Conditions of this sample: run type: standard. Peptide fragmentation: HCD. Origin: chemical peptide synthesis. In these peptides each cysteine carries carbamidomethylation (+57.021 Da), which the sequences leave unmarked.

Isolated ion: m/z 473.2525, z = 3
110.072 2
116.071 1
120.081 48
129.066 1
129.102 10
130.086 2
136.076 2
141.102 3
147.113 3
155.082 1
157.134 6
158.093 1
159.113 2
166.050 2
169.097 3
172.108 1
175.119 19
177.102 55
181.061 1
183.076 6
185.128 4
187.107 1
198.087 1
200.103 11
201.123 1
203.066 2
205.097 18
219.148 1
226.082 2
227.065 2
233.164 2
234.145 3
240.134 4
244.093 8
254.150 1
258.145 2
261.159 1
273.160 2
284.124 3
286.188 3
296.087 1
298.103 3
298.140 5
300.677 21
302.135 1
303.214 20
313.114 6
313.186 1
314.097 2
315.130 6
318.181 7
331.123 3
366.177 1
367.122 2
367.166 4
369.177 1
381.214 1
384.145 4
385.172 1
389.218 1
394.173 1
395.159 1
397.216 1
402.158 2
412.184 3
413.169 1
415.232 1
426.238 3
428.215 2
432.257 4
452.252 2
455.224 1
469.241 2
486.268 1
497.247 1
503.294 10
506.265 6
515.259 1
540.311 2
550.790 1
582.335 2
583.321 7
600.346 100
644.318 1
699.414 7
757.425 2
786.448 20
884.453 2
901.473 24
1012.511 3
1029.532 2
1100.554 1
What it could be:
- GFLAQDSVPAEKR (99%)
Formula: C62H100N18O20 | Monoisotopic mass: 1416.7361 Da | Matched intensity: 84% | Bond coverage: 11 of 12 | Neutral mass: 1416.736 Da | Stretches of unproven order: G1-F2
Peak assignments:
120.081	imm(F)
141.102	int PA-CO
157.134	int LA-CO
158.093	y1-NH3
159.113	int SV-CO
169.097	int PA
172.108	int AQ-CO
175.119	y1
177.102	a2
185.128	int LA
187.107	int SV
200.103	int AQ
203.066	int DS
205.097	b2
233.164	int FL-CO
240.134	int EK-H2O
244.093	int QD
258.145	int EK
261.159	int FL
284.124	int DSV-H2O
286.188	y2-NH3
298.140	int PAE
300.677	y5++
302.135	int DSV
303.214	y2
313.114	int QDS-H2O
313.186	int LAQ
315.130	int AQD
318.181	b3
331.123	int QDS
389.218	b4
415.232	y3-NH3
426.238	int PAEK
428.215	int LAQD
432.257	y3
486.268	y4-NH3
503.294	y4
506.265	y9-H2O++
550.790	y10++
582.335	y5-H2O
583.321	y5-NH3
600.346	y5
699.414	y6
786.448	y7
884.453	y8-NH3
901.473	y8
1012.511	y9-NH3
1029.532	y9